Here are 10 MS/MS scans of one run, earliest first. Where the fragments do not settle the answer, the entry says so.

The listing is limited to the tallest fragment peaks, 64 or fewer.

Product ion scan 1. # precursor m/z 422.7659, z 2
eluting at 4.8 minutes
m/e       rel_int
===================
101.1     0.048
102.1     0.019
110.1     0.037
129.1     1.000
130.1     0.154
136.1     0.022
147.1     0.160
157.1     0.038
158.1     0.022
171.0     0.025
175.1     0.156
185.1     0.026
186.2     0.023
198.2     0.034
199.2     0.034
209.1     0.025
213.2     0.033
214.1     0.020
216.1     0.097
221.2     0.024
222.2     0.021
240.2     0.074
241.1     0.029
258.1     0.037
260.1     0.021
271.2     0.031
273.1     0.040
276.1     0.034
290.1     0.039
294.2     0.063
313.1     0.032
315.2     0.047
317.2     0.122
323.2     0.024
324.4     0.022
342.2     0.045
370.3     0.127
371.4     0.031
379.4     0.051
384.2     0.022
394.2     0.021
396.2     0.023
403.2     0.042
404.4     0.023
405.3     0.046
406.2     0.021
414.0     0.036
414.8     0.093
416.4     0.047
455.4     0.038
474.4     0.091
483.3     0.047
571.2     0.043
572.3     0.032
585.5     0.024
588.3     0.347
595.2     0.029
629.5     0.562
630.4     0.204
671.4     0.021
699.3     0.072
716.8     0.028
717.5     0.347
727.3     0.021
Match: KKASLTS(-h2o)K
Probability: 0.60
Also possible: KQALKEK (0.30); SKGGVVGIK (0.05)
What each peak is under the best match: 147.1: y1; 216.1: y2; 317.2: y3; 588.3: y6; 629.5: b6; 129.1: y1-H2O; 240.2: b2-NH3; 101.1: a1; 630.4: b6 M+1

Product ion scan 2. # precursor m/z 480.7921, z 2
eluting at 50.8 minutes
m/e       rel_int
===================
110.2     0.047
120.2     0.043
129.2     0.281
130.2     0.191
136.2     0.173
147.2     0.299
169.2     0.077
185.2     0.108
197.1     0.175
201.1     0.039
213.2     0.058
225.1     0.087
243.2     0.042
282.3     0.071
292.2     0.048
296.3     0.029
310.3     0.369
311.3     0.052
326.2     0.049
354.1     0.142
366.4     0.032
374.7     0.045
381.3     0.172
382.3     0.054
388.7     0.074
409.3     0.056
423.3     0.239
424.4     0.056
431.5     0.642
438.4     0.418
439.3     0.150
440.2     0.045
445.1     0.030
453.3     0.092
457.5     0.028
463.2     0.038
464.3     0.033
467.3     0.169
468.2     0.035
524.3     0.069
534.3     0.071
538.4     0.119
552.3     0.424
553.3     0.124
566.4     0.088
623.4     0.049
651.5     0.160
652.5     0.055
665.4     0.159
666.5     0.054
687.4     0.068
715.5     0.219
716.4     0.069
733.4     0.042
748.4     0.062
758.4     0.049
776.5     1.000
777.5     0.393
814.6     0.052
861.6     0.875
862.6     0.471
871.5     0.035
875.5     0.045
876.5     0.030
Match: VLT(-h2o)LELYK
Probability: 0.90
Precursor mass error: +0.5 ppm | Order not fixed by the main ion series: none
What each peak is: 147.2: y1; 310.3: y2; 423.3: y3; 552.3: y4; 665.4: y5; 748.4: y6; 374.7: y6²⁺; 861.6: y7; 431.5: y7²⁺; 213.2: b2; 296.3: b3; 409.3: b4; 538.4: b5; 651.5: b6; 814.6: b7; 129.2: y1-H2O; 292.2: y2-H2O; 534.3: y4-H2O; 185.2: a2; 381.3: a4; 136.2: immonium Y; 424.4: y3 M+1; 553.3: y4 M+1; 652.5: b6 M+1; 666.5: y5 M+1; 862.6: y7 M+1

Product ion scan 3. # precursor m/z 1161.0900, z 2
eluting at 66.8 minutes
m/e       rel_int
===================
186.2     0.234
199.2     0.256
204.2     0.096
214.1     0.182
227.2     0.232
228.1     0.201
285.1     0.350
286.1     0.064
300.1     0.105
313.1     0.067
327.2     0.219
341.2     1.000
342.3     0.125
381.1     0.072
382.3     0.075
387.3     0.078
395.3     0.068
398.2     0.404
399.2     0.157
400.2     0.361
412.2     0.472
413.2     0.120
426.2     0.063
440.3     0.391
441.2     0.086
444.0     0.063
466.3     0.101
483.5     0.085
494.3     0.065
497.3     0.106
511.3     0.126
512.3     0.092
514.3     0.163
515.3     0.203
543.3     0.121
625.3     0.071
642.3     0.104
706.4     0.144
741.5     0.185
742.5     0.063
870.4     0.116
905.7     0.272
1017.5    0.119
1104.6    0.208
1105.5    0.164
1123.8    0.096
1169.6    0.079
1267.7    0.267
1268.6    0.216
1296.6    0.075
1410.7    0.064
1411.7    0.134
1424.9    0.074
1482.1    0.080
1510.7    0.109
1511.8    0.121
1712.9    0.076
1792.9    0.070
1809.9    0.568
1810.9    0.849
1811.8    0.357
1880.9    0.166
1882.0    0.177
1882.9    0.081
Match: IINVAPSDSGVYSFEVQNPVGK picked at isotope +1
Probability: 0.35
Also possible: IIN(deam)VAPSDSGVYSFEVQNPVGK (0.05)
What each peak is under the best match: 204.2: y2; 400.2: y4; 514.3: y5; 642.3: y6; 741.5: y7; 870.4: y8; 1017.5: y9; 1104.6: y10; 1267.7: y11; 1510.7: y14; 1712.9: y16; 1809.9: y17; 905.7: y17²⁺; 1880.9: y18; 227.2: b2; 341.2: b3; 440.3: b4; 511.3: b5; 186.2: y2-H2O; 285.1: y3-H2O; 382.3: y4-H2O; 497.3: y5-NH3; 1792.9: y17-NH3; 494.3: b5-NH3; 199.2: a2; 412.2: a4; 483.5: a5; 441.2: b4 M+1; 742.5: y7 M+1; 1105.5: y10 M+1; 1268.6: y11 M+1; 1511.8: y14 M+1; 1882.0: y18 M+1

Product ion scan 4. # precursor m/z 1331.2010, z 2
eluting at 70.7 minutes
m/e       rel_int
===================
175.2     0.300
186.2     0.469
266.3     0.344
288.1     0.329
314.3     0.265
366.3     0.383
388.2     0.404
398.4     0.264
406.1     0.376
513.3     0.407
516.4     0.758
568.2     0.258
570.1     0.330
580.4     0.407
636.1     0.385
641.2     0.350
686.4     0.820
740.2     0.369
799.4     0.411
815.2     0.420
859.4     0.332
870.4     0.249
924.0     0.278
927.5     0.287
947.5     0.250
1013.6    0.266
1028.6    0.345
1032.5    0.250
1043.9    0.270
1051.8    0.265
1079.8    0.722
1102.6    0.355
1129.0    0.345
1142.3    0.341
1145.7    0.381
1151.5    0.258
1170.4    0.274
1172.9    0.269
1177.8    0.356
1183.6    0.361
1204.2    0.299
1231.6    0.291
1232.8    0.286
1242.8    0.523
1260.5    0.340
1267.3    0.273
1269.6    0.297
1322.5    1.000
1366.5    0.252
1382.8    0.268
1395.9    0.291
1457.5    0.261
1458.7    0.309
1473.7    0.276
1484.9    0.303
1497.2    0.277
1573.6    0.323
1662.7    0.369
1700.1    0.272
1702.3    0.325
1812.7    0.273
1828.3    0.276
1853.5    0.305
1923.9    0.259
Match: EFEISNLQSKIEDEQALGIQLQK picked at isotope +1
Probability: 0.85
Also possible: EFEISNLQ(deam)SKIEDEQALGIQLQK (0.10); EFEISN(deam)LQSKIEDEQALGIQLQK (0.05)
Order not fixed by the main ion series: E1-E3, I4-S5, N6-Q8, S9-K10, I11-E12, D13-E14, G18-I19, L21-K23
What each peak is under the best match: 388.2: y3; 516.4: y4; 686.4: y6; 799.4: y7; 870.4: y8; 1242.8: y11; 1484.9: y13; 1700.1: y15; 1028.6: y18²⁺; 406.1: b3; 1662.7: b14; 1923.9: y17-NH3; 815.2: b7-H2O; 1322.5: parent-NH3²⁺

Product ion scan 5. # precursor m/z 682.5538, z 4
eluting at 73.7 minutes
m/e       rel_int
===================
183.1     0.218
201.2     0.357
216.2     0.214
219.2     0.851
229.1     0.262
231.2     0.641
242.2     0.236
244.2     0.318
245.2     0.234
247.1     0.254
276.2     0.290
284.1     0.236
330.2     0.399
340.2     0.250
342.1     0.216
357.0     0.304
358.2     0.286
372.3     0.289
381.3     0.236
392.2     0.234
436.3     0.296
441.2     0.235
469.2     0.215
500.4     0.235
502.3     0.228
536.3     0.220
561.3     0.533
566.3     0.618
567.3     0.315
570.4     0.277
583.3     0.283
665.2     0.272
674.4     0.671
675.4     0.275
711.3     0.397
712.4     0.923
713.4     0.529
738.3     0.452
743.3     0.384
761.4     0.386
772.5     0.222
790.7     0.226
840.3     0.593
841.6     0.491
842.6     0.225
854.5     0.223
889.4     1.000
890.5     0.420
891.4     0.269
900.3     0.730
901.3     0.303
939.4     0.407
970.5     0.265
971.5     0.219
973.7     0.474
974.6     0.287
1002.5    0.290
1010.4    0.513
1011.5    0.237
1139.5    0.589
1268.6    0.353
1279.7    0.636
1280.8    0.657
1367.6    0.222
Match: KMDADLSQLQTEVEEAVQEC(gsh)R
Probability: 0.90
Precursor mass error: +1.0 ppm | Order not fixed by the main ion series: K1-D5, Q10-E12, C20-R21
What each peak is: 583.3: y2; 712.4: y3; 840.3: y4; 939.4: y5; 1010.4: y6; 1139.5: y7; 570.4: y7²⁺; 1268.6: y8; 1367.6: y9; 561.3: b5; 674.4: b6; 761.4: b7; 381.3: b7²⁺; 889.4: b8; 1002.5: b9; 854.5: y12-H2O²⁺; 242.2: b2-H2O; 675.4: b6 M+1; 713.4: y3 M+1; 890.5: b8 M+1; 1011.5: y6 M+1

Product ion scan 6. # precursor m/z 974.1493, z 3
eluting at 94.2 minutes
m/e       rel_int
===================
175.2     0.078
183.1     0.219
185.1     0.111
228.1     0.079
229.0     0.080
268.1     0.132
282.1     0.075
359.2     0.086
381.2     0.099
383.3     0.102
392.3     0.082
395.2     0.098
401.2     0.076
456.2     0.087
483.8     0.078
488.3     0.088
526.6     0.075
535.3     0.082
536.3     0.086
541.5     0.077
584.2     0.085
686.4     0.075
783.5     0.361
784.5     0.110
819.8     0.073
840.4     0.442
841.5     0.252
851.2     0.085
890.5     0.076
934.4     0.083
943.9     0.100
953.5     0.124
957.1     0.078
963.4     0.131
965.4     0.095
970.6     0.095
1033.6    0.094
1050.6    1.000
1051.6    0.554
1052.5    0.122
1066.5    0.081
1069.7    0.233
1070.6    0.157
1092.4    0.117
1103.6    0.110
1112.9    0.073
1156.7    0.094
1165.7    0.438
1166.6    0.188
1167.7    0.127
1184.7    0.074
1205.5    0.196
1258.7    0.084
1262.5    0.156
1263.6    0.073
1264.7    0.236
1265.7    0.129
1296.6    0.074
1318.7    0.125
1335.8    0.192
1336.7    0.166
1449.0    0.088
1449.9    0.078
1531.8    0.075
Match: FGC(gsh)GPPVEIGPILAVDPLGPPTSPER
Probability: 0.75
What each peak is: 175.2: y1; 401.2: y3; 488.3: y4; 686.4: y6; 783.5: y7; 392.3: y7²⁺; 840.4: y8; 953.5: y9; 1050.6: y10; 1165.7: y11; 1264.7: y12; 1335.8: y13; 963.4: b7; 1092.4: b8; 1205.5: b9; 1262.5: b10; 1069.7: b19²⁺; 383.3: y3-H2O; 1033.6: y10-NH3; 1318.7: y13-NH3; 970.6: y19-H2O²⁺; 819.8: b14-H2O²⁺; 784.5: y7 M+1; 841.5: y8 M+1; 1051.6: y10 M+1; 1263.6: b10 M+1; 1265.7: y12 M+1; 1336.7: y13 M+1

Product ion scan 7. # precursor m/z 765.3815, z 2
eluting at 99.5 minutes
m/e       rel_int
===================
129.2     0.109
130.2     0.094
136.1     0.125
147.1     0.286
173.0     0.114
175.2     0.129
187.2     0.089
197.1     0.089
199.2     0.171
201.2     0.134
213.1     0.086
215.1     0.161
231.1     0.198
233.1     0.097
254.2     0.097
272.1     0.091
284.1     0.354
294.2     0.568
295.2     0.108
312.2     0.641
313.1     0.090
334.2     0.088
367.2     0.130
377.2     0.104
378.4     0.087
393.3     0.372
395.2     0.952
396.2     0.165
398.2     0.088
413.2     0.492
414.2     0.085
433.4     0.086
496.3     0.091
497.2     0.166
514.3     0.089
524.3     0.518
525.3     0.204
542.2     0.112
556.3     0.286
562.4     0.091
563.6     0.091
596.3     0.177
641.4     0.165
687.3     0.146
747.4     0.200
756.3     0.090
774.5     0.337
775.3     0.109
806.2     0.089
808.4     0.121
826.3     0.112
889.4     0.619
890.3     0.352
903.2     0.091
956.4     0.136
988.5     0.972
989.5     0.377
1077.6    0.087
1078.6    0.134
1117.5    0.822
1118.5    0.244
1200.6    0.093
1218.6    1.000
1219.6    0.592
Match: (fo)-LGLTEVDSMYVFK
Probability: 0.90
Precursor mass error: +0.1 ppm | Order not fixed by the main ion series: L1-G2
What each peak is: 147.1: y1; 294.2: y2; 393.3: y3; 556.3: y4; 687.3: y5; 774.5: y6; 889.4: y7; 988.5: y8; 1117.5: y9; 1218.6: y10; 199.2: b2; 312.2: b3; 413.2: b4; 542.2: b5; 641.4: b6; 395.2: b4-H2O; 524.3: b5-H2O; 956.4: b9-H2O; 284.1: a3; 514.3: a5; 136.1: immonium Y; 396.2: b4-H2O M+1; 414.2: b4 M+1; 525.3: b5-H2O M+1; 890.3: y7 M+1; 989.5: y8 M+1; 1118.5: y9 M+1; 1219.6: y10 M+1

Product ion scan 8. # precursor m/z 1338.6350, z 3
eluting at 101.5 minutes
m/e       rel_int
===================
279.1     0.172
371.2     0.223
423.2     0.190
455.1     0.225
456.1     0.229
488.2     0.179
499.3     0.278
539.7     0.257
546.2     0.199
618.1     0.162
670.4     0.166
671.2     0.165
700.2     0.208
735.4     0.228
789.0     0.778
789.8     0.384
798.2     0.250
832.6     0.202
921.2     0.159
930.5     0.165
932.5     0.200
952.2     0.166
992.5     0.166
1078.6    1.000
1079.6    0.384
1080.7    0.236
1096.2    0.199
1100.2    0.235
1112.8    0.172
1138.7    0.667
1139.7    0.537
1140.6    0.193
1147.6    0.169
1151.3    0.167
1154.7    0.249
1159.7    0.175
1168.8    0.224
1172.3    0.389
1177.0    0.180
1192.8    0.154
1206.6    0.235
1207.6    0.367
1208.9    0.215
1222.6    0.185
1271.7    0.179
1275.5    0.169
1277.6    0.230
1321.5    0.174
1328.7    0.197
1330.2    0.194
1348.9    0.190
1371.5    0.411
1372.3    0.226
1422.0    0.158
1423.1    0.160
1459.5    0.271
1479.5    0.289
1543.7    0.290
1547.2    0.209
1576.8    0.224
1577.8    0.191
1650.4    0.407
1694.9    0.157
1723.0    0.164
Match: DTC(triox)SYVNVEDVSGAISHLSLGEIPAMAQPFVSSEERK
Probability: 0.35
What each peak is: 735.4: y6; 1078.6: y9; 539.7: y9²⁺; 1206.6: y10; 1277.6: y11; 1576.8: y14; 789.0: y14²⁺; 1207.6: y22²⁺; 1371.5: y26²⁺; 455.1: b4; 618.1: b5; 930.5: b8; 1079.6: y9 M+1; 1577.8: y14 M+1

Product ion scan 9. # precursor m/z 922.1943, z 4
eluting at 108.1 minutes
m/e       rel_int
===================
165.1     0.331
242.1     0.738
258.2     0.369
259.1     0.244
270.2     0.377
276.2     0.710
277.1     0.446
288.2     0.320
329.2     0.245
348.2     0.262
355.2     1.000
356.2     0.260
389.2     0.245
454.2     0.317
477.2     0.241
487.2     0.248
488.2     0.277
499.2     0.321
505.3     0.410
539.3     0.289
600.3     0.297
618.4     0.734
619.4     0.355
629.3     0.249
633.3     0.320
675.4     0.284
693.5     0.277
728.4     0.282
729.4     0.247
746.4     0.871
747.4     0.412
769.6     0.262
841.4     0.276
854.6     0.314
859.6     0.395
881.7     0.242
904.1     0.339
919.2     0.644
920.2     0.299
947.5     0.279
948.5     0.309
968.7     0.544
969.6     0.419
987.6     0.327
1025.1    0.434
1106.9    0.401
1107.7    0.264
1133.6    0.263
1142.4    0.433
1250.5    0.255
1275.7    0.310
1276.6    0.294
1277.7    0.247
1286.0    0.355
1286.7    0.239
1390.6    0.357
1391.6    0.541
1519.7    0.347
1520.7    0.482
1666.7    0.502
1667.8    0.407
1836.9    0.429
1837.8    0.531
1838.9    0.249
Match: FQSAAIGALQEASEAYLVGLFEDTNLC(gsh)AIHAK
Probability: 0.90
Precursor mass error: +1.1 ppm | Order not fixed by the main ion series: F1-Q2, S3-A5, S13-E14, G19-L20, T24-L26, A28-I29, H30-K32
What each peak is: 355.2: y3; 539.3: y5; 270.2: y5²⁺; 947.5: y6; 1275.7: y9; 1390.6: y10; 1519.7: y11; 1666.7: y12; 1836.9: y14; 968.7: y15²⁺; 1025.1: y16²⁺; 1106.9: y17²⁺; 1142.4: y18²⁺; 1250.5: y20²⁺; 1286.0: y21²⁺; 276.2: b2; 505.3: b5; 618.4: b6; 675.4: b7; 746.4: b8; 859.6: b9; 987.6: b10; 258.2: b2-H2O; 487.2: b5-H2O; 488.2: b5-NH3; 600.3: b6-H2O; 728.4: b8-H2O; 841.4: b9-H2O; 477.2: a5; 356.2: y3 M+1; 619.4: b6 M+1; 747.4: b8 M+1; 1276.6: y9 M+1; 1667.8: y12 M+1; 1837.8: y14 M+1

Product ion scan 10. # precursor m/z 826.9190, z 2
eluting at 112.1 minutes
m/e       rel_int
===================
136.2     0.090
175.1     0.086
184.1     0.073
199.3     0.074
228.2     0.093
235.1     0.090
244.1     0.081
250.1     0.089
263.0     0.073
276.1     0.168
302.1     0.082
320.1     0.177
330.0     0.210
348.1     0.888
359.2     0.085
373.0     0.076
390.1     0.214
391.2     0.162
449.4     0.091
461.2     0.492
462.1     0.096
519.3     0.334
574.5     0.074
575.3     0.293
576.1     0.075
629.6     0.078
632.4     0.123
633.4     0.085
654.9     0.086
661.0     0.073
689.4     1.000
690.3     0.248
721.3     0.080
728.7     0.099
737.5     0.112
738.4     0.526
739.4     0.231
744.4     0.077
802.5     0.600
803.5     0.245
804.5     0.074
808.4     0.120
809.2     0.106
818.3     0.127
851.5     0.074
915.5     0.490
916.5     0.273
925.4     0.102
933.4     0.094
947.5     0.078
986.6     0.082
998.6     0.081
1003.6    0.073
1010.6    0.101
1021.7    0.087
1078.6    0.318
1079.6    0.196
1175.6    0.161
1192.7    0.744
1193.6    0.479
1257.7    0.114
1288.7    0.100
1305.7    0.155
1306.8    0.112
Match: (fo)-STMINYLLGLENTR
Probability: 0.90
Precursor mass error: -0.3 ppm | Order not fixed by the main ion series: S1-M3
What each peak is: 175.1: y1; 276.1: y2; 390.1: y3; 519.3: y4; 632.4: y5; 689.4: y6; 802.5: y7; 915.5: y8; 1078.6: y9; 1192.7: y10; 1305.7: y11; 348.1: b3; 461.2: b4; 575.3: b5; 738.4: b6; 851.5: b7; 1175.6: y10-NH3; 1288.7: y11-NH3; 199.3: b2-H2O; 721.3: b6-NH3; 947.5: b8-NH3; 1003.6: b9-H2O; 320.1: a3; 818.3: parent-H2O²⁺; 136.2: immonium Y; 462.1: b4 M+1; 576.1: b5 M+1; 690.3: y6 M+1; 739.4: b6 M+1; 803.5: y7 M+1; 916.5: y8 M+1; 1079.6: y9 M+1; 1193.6: y10 M+1; 1306.8: y11 M+1

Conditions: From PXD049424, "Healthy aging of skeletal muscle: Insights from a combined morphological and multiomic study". Species: Homo sapiens. Label-free proteomic profiling of healthy human skeletal muscle biopsies from two groups, to describe molecular differences in muscle under physiological conditions. The proteomes of the two groups were compared as part of a combined morphological, transcriptomic and proteomic study. Conditions of this sample: material: skeletal muscle biopsy; clinical group: healthy (no neuromuscular disorder); extract: whole tissue protein lysate, tryptic digest. The protein sample was treated with trypsin for digestion. Acquisition details: instrument Orbitrap Fusion Lumos, fragmentation HCD. Low-resolution MS/MS; allow 0.5 m/z on fragment masses.